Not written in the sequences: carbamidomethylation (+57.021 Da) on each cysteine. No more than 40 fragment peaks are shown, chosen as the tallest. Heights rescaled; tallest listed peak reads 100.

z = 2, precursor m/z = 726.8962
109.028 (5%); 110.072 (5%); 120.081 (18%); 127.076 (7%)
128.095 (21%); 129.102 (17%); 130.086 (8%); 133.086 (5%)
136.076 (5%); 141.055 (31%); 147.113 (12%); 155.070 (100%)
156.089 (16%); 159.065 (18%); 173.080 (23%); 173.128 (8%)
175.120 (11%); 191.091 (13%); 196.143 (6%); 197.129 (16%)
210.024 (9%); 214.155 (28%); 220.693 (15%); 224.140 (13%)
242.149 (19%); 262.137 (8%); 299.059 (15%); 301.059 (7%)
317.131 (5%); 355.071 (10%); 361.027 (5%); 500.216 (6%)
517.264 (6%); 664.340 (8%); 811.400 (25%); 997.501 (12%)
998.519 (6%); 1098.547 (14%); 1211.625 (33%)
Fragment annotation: 175.120: y1, 517.264: y4, 664.340: y5, 811.400: y6, 997.501: y8, 1098.547: y9, 1211.625: y10, 242.149: b2, 224.140: b2-18, 214.155: a2, 120.081: immonium F
Best candidate: QLLTSVFFVNER, probability 99%
Modified residues: none; Precursor mass error: +0.4 ppm; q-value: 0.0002; Measured neutral mass: 1451.778 Da

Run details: Digestion protease: trypsin. MS/MS acquired on Orbitrap Fusion. Multiply charged fragments may be listed at their singly charged m/z, since the data were charge-deconvoluted.